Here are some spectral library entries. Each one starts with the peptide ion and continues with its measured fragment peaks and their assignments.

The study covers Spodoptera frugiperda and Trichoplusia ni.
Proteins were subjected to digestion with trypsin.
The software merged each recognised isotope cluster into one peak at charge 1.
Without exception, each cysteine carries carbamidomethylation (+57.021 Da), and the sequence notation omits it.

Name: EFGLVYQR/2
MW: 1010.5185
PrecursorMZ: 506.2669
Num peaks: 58
120.081 13 Imm-F
136.075 3 Imm-Y
143.118 7 int GL-CO
149.044 1
167.055 3
168.056 1
169.052 1
171.113 4 int GL
175.120 14 y1
185.165 3
186.092 1
204.102 3
212.103 5
231.113 23
249.124 40 a2
259.108 23 b2-H2O
277.119 4 b2
286.151 6 y2-NH3
288.134 4
299.063 5
300.063 6
301.059 15
303.178 12 y2
316.129 3 b3-H2O
324.121 2
334.141 8 b3
341.143 2
347.974 2
361.026 1
373.219 4
395.195 2
401.218 18
416.037 1
417.036 3
418.036 5
419.229 3
419.996 3
429.211 9 b4-H2O
431.205 1
432.189 1
448.232 1 y3-H2O
449.217 6 y3-NH3
466.241 82 y3
548.281 4 y4-NH3
557.304 1
565.310 100 y4
590.313 1
614.356 1
626.358 1
642.390 5
670.390 11
678.395 14 y5
718.390 2 y6-NH3
735.416 100 y6
841.423 1
881.479 3
882.489 6 y7
897.445 17
Estimated confidence: 99%

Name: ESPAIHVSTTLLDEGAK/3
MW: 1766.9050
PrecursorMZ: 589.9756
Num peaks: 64
126.054 8
129.102 8 y1-H2O
138.055 43
147.113 10 y1
155.081 9
169.096 5 int PA
171.077 21
187.144 7
189.087 18 a2
199.072 15 b2-H2O
202.053 18
204.134 13
209.140 5 int HV-CO
217.081 6 b2
219.080 51
229.118 4 int LD
233.131 5
237.135 8 int HV
275.172 15 y3
316.666 4 y6++
319.161 20
322.187 5 int AIH
332.163 15
367.161 6 b4-H2O
386.206 10 y4-H2O
391.243 6
404.215 30 y4
415.194 8
419.241 18 int PAIH
434.189 26
494.248 4
506.278 5
518.312 13 int PAIHV
519.241 55 y5
547.273 25
587.331 4
605.339 10 int PAIHVS
617.304 16 b6-H2O
632.326 100 y6
662.299 34
688.379 13
716.373 22 b7-H2O
745.411 42 y7
789.428 18
803.407 8 b8-H2O
846.463 24 y8
848.377 56
868.436 5
886.446 15
904.460 4 b9-H2O
943.457 10
947.504 15 y9
961.464 82
969.486 13
987.489 23
1005.503 9 b10-H2O
1034.537 48 y10
1115.536 11
1133.609 25 y11
1179.578 8
1270.666 23 y12
1270.695 4
1454.782 6 y14
1551.837 49 y15
Estimated confidence: 99%

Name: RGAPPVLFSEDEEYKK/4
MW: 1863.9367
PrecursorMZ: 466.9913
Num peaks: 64
120.081 39 Imm-F
129.103 8 y1-H2O
136.075 3 Imm-Y
147.112 6 y1
159.092 1
162.091 1
169.097 2 int AP
169.134 1 int PV-CO
175.118 1
177.616 10
178.235 3
185.165 3
187.108 1
189.087 3 int SE-CO
191.614 15 b4++
197.128 1 int PV
207.113 9 int FS-CO
215.103 1
217.081 3 int SE
226.144 1
233.165 18 int LF-CO
235.108 5 int FS
240.140 11 b5++
245.076 3 int ED
257.172 8 a3
261.160 5 int LF
275.208 6 y2
285.167 100 b3
292.167 5 int YK
332.108 2 int SED
346.140 1
374.122 5 int EDE
382.220 36 b4
438.271 8 y3
439.224 2
470.715 1 y7++
550.346 27 a6
567.314 5 y4
575.302 1
578.342 57 b6
578.761 1 y9-H2O++
579.270 1
590.198 4
591.321 3
663.434 1 a7
678.344 1 y5-H2O
691.429 10 b7
694.349 1
696.357 7 y5
719.361 8
811.385 23 y6
816.367 1
834.380 10
922.408 3
922.419 6 y7-H2O
940.432 19 y7
942.430 1
1009.440 3 y8-H2O
1027.211 1
1027.458 89 y8
1157.492 1 y9-NH3
1174.522 35 y9
1287.604 1
1287.613 6 y10
Estimated confidence: 99%

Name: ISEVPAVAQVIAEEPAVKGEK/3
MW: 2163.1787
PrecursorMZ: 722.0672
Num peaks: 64
129.103 2 y1-H2O
141.103 4 int PA-CO
169.097 16 int PA
173.129 8 a2
183.113 19 b2-H2O
199.072 4 int SE-H2O
200.104 4 int AQ
201.124 16 b2
217.082 8 int SE
240.171 3
268.166 24 int VPA
284.161 2
299.172 7 int VAQ
311.208 3
312.156 48 b3-H2O
316.150 9 y3-NH3
330.167 24 b3
333.177 8 y3
339.204 16 int PAVA
353.218 3
356.230 4 int AVKG
371.230 4
379.198 3
396.263 3 int PAVK
398.240 2 int VAQV
401.239 9 a4
429.234 7 b4
461.273 13 y4
467.262 26 int PAVAQ
538.338 4
549.306 3
560.340 5 y5
566.330 28 int PAVAQV
582.327 2 int PAVKGE
583.315 2
679.417 10
710.382 4
728.431 37 y7
734.912 3 y14++
735.404 3
750.451 5
782.410 2
784.444 4 y15++
839.456 5 y8-H2O
857.475 14 y8
879.489 5
895.483 4 b9
968.504 2 y9-H2O
986.517 24 y9
994.548 3
1008.542 9
1057.555 61 y10
1152.616 3
1170.638 69 y11
1269.705 36 y12
1380.744 7 y13-NH3
1397.770 23 y13
1468.803 32 y14
1638.907 4 y16
1641.819 2
1717.938 7 y17-H2O
1735.962 100 y17
1835.027 8 y18
2051.101 7 y20
Estimated confidence: 99%

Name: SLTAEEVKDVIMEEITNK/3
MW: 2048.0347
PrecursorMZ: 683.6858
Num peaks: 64
120.081 17
129.103 19 y1-H2O
173.093 11 y3-NH3++
173.129 100 a2
175.119 5
201.124 33 b2
221.085 11
225.044 7
239.095 11
259.092 7 int EE
261.091 6 int ME
261.156 14 y2
284.160 8 b3-H2O
299.060 7
302.134 6 int TAE
302.172 10 b3
306.160 6
320.107 6
330.130 6 int AEE
341.017 13
348.101 15
355.070 41
359.030 41
362.204 31 y3
390.136 8 int MEE
419.244 6
429.089 62
431.176 11 int TAEE
435.134 7
475.289 13 y4
522.782 6
530.249 5
547.302 31
604.331 21 y5
613.283 6 b6-H2O
620.214 57
646.370 68
712.355 5 b7-H2O
733.375 43 y6
745.439 14
746.445 29
773.366 8
774.389 6
816.475 9
817.483 23
864.414 74 y7
872.434 15
916.462 6 y16-NH3++
931.527 8
932.513 5
955.475 11 b9-H2O
973.486 44 b9
977.495 34 y8
985.518 10
1072.553 44 b10
1076.569 9 y9
1119.569 6
1185.641 6 b11
1191.597 16 y10
1192.585 14
1319.693 23 y11
1676.847 21 y14
1747.879 32 y15
1848.929 98 y16
Estimated confidence: 99%